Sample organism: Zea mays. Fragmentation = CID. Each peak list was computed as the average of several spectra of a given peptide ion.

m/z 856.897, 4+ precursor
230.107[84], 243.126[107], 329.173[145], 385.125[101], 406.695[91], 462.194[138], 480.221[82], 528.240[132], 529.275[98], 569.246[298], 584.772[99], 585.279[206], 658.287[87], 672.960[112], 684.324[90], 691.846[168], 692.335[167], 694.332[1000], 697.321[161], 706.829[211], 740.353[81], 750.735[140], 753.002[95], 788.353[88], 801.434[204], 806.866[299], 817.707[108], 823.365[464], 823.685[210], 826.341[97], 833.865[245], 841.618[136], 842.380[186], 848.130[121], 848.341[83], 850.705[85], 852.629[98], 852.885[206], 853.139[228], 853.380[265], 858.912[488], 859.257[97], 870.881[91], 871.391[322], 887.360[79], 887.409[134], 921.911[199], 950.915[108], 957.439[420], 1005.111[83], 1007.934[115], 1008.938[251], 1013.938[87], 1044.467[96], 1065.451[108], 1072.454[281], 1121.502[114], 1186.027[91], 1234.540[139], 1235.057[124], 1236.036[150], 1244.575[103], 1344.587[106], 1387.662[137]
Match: YIHNPNFAPNIEDGTETEKPNTSDVNHDAGK
Confidence: 90%
Other contenders: none
Share of listed intensity explained: 44%; Residues whose order the peaks leave open: Y1-N4, P5-A8, D13-G14, T17-D24, V25-K31
Interpreted peaks: 528.240 (b4+) | 569.246 (internal PNIED) | 584.772 (b10++) | 697.321 (b12-NH3++) | 740.353 (y7+) | 753.002 (y21+++) | 806.866 (y15++) | 823.365 (y23+++) | 823.685 (y23+++ 13C) | 833.865 (b15-NH3++) | 842.380 (b15++) | 852.629 (p-NH3++++) | 852.885 (p-NH3++++ 13C) | 853.139 (p-NH3++++ 13C2) | 853.380 (p-NH3++++ 13C3) | 871.391 (y16++) | 921.911 (y17++) | 957.439 (b8+) | 1007.934 (y19++) | 1072.454 (y20++) | 1186.027 (y22++) | 1234.540 (y23++) | 1235.057 (y23++ 13C)